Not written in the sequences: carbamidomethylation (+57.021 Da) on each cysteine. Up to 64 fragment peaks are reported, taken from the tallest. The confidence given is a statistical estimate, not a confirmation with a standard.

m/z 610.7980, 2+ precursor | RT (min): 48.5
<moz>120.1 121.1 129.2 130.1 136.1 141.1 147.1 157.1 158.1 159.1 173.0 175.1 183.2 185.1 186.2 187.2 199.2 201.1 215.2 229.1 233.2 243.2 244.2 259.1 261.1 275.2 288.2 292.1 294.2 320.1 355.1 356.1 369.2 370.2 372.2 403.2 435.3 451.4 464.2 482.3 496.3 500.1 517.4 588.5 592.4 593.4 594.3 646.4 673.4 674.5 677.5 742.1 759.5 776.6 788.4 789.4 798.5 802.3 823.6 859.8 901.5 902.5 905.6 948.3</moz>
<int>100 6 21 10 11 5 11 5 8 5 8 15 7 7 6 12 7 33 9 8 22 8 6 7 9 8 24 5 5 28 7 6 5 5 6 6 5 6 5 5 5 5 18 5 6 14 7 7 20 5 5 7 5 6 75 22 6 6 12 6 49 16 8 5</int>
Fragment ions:
175.1	y1 +R
288.2	y2 +L
403.2	y3 +D
517.4	y4 +N
673.4	y5 +K[Formyl]
788.4	y6 +D
901.5	y7 +I
451.4	y7^2
173.0	b2 +DG
320.1	b3 +F
157.1	y1-H2O
158.1	y1-NH3
292.1	a3
120.1	F immonium
674.5	y5 isotope
789.4	y6 isotope
902.5	y7 isotope
Top hit: DGFIDK[Formyl]NDLR
P(correct): 0.90
Mods: formylation on K6
Monoisotopic mass: 1219.5833 Da
Bond coverage: 8 of 9
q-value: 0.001
Source protein: Myosin regulatory light chain 2, ventricular/cardiac muscle isoform (MYL2, P10916)
Position in protein: 41-50
Protein's organism: Homo sapiens

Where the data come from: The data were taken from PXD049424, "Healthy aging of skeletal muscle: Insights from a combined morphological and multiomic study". The sample derives from Homo sapiens. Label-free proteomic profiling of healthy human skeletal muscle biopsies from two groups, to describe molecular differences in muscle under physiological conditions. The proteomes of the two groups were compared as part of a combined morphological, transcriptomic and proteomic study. Experimental condition: material: skeletal muscle biopsy; clinical group: healthy (no neuromuscular disorder); extract: whole tissue protein lysate, tryptic digest. Proteins were proteolysed with trypsin. Acquisition details: instrument Orbitrap Fusion Lumos, fragmentation HCD. Fragment tolerance: 0.5 m/z.